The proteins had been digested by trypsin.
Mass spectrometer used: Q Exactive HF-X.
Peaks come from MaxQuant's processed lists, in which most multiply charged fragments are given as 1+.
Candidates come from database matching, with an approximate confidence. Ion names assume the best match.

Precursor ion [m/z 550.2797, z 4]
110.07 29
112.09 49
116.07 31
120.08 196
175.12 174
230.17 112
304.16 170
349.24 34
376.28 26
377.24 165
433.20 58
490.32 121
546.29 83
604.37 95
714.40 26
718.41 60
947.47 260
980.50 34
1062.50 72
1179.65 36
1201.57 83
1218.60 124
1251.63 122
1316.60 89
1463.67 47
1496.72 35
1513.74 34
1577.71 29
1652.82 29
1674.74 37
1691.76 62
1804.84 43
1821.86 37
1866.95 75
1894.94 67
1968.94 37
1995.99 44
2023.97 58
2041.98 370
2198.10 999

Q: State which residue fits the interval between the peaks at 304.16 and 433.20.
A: A residue mass of 129.04, that of glutamate (E), matches the observed gap of 129.04.

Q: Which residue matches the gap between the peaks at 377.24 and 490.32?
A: The gap amounts to 113.08; the matching residue is leucine or isoleucine (L/I) at residue mass 113.08.

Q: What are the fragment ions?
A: 175.12 -> y1, 304.16 -> y2, 433.20 -> y3, 546.29 -> y4, 947.47 -> y7, 1062.50 -> y8, 1218.60 -> y9, 1821.86 -> y14, 377.24 -> b1, 490.32 -> b2, 604.37 -> b3, 718.41 -> b4, 980.50 -> b6, 1251.63 -> b8, 1496.72 -> b10, 1652.82 -> b11, 1894.94 -> b13, 2023.97 -> b14, 1201.57 -> y9-NH3, 1316.60 -> y10-NH3, 1463.67 -> y11-NH3, 1577.71 -> y12-NH3, 1691.76 -> y13-NH3, 1804.84 -> y14-NH3, 349.24 -> a1, 1866.95 -> a13, 1995.99 -> a14, 2198.10 -> precursor, 112.09 -> Imm-R-NH3, 120.08 -> Imm-F, 230.17 -> intact tag

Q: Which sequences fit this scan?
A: (tmt)-FLNNFDRDMNRLEER
Assignment confidence: high, 99%
Could also be: none found

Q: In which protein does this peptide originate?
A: 1,4-alpha-glucan-branching enzyme (GBE1, Q04446), residues 579 to 593.